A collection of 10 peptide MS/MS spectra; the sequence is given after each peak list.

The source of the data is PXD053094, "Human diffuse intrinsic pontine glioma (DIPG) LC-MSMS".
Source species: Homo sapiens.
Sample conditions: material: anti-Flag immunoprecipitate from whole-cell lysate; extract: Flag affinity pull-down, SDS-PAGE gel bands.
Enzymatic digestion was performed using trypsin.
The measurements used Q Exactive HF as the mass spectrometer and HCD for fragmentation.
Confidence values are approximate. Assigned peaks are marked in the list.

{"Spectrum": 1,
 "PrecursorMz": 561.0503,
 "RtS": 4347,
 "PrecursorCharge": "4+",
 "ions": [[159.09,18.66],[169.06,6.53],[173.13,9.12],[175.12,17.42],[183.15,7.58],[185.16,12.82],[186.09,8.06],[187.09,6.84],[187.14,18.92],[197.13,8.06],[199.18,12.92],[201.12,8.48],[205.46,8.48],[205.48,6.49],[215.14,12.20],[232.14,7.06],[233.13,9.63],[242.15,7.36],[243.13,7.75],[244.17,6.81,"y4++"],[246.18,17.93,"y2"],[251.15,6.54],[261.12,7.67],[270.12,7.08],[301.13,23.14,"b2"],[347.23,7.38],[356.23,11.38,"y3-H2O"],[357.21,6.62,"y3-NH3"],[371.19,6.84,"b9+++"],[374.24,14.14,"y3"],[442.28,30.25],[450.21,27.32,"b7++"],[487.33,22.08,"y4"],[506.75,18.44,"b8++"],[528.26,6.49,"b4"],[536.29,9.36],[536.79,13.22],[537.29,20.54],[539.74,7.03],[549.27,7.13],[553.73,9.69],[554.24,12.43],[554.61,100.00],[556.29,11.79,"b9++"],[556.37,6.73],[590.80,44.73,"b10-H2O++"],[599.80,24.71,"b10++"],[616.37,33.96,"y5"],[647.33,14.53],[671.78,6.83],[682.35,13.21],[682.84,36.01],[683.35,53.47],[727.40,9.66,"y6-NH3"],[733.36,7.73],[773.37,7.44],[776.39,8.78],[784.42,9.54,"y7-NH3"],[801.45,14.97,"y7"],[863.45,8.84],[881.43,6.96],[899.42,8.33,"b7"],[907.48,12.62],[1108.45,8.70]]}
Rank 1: YHQVFSHIVSLEGQEIQVK (0.99)

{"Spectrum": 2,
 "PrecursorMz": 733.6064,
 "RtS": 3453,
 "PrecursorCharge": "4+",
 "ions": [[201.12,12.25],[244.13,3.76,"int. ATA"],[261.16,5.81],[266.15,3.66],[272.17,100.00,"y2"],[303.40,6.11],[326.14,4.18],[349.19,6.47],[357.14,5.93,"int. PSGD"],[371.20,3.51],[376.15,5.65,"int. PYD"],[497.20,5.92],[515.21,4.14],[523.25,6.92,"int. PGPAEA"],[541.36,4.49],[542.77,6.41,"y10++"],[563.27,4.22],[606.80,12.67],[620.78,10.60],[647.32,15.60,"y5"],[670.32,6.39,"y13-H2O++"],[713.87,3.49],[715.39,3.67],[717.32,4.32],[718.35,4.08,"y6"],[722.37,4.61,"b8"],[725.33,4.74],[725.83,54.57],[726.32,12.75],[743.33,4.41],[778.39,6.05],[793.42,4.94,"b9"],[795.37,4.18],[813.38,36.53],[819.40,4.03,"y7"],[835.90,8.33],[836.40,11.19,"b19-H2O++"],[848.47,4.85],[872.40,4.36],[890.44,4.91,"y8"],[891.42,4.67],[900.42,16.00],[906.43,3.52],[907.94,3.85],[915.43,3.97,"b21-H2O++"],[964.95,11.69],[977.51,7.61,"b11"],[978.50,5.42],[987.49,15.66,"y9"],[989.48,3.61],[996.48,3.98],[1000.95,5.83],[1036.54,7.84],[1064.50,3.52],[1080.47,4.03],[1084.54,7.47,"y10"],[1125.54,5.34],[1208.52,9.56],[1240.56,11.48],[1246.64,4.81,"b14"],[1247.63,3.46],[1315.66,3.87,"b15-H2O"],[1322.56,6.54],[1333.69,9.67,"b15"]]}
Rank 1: AAKPGPAEAPSPTASPSGDASPPATAPYDPR (0.90)

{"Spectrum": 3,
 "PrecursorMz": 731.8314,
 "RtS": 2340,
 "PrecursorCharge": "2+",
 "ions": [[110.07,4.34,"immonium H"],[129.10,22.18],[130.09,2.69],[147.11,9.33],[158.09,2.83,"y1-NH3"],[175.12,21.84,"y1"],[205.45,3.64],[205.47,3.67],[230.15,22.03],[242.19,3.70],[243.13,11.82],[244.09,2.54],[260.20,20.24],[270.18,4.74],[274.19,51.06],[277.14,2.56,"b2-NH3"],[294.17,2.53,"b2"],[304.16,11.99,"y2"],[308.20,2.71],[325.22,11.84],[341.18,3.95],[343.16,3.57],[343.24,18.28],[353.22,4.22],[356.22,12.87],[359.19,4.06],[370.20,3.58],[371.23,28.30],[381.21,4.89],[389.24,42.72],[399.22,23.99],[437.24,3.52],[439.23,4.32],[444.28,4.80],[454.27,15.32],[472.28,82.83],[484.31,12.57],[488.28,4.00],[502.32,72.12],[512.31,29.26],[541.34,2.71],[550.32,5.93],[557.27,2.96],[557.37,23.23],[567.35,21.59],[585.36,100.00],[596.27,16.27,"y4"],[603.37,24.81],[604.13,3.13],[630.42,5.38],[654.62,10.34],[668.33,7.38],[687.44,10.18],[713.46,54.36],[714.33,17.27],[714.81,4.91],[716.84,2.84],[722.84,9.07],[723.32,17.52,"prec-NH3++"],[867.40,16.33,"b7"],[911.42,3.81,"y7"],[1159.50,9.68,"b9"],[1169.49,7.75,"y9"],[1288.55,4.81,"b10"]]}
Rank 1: HREELSDYEER (0.90)

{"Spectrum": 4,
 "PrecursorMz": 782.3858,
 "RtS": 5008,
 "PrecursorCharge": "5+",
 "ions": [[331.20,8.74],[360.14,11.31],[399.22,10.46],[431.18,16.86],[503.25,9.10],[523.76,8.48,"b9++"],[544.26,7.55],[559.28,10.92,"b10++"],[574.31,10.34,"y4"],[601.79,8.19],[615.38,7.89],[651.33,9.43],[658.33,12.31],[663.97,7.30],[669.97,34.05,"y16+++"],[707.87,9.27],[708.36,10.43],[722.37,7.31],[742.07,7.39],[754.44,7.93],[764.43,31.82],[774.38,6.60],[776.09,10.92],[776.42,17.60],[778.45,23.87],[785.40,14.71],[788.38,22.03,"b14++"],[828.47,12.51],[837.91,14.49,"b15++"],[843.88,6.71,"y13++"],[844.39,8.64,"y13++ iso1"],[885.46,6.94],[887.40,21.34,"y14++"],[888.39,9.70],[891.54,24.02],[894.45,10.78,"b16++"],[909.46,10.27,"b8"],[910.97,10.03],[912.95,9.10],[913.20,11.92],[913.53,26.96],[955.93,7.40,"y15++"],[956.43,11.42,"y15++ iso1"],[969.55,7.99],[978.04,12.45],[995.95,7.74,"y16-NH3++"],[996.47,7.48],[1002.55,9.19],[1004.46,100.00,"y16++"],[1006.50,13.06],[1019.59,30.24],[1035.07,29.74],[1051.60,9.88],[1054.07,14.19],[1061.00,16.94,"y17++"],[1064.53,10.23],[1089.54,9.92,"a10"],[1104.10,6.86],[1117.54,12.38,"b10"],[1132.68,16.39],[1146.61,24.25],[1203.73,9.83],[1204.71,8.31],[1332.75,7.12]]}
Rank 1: MEIVDHALHALTDEVIIPHSGWEREPNEDC[Propionamide]KPR (0.90)

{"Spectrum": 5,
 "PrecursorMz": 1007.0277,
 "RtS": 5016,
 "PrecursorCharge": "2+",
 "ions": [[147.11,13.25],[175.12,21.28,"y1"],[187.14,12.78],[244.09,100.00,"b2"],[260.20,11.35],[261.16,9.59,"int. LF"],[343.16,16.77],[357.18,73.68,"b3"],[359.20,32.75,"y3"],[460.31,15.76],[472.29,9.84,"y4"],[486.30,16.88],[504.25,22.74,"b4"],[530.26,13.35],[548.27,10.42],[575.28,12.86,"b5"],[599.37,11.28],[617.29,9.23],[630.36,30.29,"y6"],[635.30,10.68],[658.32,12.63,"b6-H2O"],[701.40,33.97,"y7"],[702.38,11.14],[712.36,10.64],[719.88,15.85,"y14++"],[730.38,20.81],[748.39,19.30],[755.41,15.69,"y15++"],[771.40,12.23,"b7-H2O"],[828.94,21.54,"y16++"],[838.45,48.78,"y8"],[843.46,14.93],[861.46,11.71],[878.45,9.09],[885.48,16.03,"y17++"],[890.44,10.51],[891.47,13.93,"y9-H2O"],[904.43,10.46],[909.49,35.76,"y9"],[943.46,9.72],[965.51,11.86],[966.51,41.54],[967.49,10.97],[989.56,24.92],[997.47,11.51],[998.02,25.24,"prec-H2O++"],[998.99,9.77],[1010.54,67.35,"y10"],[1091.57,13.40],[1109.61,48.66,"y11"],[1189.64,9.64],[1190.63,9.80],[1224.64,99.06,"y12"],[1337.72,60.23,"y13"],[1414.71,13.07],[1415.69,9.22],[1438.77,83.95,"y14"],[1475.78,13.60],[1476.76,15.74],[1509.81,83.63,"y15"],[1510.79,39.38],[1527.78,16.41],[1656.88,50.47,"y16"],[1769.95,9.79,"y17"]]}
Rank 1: DQLFATLDVTAHAGTLPSR (0.99)

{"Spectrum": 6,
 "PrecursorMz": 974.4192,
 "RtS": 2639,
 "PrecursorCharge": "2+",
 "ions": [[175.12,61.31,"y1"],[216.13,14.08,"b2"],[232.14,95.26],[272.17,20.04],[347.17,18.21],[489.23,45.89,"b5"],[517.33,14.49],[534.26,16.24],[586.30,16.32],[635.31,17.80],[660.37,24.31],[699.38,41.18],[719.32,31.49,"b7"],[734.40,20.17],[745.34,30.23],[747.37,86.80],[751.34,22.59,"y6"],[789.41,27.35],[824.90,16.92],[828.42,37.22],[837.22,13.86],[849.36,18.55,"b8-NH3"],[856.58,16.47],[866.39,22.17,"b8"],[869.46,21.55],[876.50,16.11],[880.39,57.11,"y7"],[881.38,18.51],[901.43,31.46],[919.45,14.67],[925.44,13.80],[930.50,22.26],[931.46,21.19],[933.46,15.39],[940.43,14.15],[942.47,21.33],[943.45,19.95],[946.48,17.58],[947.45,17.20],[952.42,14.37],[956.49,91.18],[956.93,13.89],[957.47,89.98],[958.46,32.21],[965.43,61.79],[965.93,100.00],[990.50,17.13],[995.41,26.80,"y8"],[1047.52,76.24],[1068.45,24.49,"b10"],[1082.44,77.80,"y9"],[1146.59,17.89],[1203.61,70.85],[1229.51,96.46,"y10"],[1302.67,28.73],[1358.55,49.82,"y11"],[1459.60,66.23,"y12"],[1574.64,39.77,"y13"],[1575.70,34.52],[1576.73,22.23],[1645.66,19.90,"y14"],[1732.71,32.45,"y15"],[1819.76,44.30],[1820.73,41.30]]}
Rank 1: KSSADTEFSDEC[Propionamide]TTAER (0.99)

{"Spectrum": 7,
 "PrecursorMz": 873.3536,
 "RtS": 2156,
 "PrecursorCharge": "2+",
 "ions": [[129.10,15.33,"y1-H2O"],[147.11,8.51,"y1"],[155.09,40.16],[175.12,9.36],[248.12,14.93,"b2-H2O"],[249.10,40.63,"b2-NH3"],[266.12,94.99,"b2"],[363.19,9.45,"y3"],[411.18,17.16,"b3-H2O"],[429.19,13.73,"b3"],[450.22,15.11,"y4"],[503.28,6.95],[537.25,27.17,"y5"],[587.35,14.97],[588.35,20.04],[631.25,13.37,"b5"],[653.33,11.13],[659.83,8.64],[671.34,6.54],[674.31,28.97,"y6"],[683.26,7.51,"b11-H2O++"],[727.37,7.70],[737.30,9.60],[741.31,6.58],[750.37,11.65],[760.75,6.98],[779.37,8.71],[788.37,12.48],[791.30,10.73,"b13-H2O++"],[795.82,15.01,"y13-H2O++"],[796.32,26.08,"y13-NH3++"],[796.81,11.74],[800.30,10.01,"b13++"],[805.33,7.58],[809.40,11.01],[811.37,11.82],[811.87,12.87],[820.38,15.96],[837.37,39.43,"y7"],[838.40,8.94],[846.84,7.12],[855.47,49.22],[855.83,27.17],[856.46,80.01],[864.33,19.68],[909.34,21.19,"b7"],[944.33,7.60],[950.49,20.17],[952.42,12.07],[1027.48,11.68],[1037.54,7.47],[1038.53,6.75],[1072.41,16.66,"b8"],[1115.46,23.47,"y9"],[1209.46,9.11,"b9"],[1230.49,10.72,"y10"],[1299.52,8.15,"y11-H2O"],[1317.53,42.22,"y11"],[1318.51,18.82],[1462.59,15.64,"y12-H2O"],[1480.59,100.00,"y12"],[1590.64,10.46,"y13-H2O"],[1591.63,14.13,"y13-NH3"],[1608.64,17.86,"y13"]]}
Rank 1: HQYSDYDYHSSSEK (0.99)

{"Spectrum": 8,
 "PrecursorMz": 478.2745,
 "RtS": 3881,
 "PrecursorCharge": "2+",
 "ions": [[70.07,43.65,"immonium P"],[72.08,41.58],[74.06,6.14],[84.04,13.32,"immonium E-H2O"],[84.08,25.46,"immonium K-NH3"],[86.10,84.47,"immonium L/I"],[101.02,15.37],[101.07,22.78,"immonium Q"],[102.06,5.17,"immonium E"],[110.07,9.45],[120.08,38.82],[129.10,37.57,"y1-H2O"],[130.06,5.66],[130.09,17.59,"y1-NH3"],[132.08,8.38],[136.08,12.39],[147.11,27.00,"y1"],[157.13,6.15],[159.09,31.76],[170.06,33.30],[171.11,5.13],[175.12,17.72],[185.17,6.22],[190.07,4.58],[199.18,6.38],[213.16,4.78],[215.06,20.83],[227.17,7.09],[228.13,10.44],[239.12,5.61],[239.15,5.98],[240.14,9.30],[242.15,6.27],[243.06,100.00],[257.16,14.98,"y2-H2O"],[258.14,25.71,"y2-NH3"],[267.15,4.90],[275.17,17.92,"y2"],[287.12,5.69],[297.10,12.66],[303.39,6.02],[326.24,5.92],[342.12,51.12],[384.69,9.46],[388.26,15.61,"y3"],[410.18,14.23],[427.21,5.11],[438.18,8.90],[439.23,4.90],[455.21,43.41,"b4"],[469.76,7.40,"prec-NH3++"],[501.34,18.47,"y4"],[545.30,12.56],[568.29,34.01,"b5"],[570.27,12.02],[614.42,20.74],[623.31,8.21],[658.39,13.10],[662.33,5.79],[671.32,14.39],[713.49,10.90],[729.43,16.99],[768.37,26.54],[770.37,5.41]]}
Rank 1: IPEDILQK (0.95)

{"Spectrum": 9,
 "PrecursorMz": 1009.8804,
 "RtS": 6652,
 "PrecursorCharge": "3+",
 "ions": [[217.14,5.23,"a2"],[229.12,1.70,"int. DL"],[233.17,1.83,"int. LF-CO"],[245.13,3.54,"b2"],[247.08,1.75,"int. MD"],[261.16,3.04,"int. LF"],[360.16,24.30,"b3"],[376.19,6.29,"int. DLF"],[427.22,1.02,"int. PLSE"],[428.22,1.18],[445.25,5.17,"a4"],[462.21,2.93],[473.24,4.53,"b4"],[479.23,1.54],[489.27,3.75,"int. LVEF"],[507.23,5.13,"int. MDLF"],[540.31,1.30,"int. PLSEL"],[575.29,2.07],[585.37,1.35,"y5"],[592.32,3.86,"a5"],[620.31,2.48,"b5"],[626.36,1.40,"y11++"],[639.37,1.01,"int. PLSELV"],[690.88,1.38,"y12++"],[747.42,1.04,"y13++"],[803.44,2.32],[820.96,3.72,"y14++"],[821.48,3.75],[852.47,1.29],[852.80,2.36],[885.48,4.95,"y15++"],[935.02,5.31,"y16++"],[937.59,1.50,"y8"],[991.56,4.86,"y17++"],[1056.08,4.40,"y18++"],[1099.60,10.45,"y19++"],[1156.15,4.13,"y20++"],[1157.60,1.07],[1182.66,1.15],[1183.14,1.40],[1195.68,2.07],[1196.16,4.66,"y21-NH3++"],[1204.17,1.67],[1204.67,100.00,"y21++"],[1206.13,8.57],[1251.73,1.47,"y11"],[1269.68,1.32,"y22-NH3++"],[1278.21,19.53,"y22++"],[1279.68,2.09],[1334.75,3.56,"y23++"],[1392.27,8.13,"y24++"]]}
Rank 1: LMDLFPLSELVEFLEANEVPRPVTLR (0.99)

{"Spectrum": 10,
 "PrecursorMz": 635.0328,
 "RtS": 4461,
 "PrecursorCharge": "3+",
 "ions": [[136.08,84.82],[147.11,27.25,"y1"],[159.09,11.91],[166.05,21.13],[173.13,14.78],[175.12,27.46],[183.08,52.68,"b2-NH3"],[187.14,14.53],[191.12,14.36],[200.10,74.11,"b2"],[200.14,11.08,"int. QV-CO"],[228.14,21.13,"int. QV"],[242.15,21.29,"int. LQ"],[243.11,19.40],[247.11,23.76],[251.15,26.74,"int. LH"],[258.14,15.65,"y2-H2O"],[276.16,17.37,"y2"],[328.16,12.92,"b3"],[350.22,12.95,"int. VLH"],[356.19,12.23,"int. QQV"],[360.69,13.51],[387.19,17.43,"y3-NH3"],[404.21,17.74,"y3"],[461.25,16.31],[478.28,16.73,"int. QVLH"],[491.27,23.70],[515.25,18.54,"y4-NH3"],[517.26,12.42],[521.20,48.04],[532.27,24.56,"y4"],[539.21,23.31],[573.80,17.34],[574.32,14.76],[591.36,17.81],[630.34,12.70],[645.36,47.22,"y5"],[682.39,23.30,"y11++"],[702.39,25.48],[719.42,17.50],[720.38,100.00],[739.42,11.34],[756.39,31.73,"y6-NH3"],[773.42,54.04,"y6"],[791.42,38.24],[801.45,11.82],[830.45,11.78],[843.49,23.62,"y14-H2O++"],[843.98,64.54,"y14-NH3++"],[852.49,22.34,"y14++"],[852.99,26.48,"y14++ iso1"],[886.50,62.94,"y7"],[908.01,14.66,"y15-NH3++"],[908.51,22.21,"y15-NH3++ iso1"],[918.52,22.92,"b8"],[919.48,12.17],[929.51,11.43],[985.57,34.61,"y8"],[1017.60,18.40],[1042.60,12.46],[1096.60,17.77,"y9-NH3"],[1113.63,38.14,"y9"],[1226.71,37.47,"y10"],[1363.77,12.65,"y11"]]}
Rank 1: AQQVLHLQVLQLQQEK (0.99)